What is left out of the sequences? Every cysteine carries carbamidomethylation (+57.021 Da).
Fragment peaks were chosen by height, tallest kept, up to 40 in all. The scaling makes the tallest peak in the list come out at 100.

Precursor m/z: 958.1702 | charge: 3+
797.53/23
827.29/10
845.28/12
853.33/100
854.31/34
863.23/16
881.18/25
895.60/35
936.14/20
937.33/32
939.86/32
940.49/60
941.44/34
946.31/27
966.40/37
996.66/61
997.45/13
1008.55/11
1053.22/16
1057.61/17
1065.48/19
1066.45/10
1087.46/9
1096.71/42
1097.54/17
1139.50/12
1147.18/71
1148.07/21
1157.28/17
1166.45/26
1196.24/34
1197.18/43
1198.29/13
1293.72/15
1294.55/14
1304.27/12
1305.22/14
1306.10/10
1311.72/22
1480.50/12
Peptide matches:
- YSN[Deamidated]DVTSLPFLLEILTVLPEEVHSR	85%
- something unlisted	15%
PTMs: deamidation on N3 | Elemental formula: C131H206N30O42 | Calculated monoisotopic mass: 2871.4906 Da | Error: -0.6 ppm | Cleavages seen: 12 of 24 | Precursor neutral mass: 2871.489 Da | Residues the ladder does not order: Y1-S2, N3-D4, P9-E13, P19-R25
Matched peaks:
- 797.53: b14²⁺
- 853.33: y7
- 854.31: y7 isotope
- 863.23: b8-H2O
- 881.18: b8
- 895.60: b16-H2O²⁺
- 966.40: y8
- 996.66: y17²⁺
- 1053.22: y18²⁺
- 1065.48: y9
- 1066.45: y9 isotope
- 1096.71: y19²⁺
- 1147.18: y20²⁺
- 1166.45: y10
- 1197.18: y21²⁺
- 1311.72: y23²⁺
- 1480.50: b13

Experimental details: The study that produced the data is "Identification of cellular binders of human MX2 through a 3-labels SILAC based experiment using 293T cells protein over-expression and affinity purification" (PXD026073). Sample: Homo sapiens. Recorded for this sample: strain: 293T; material: cell lysate; extract: streptavidin affinity purification. Digestion enzyme: trypsin. Measurements were performed with LTQ Orbitrap Velos as the instrument. Fragments were measured at unit resolution, so match them within 0.5 m/z.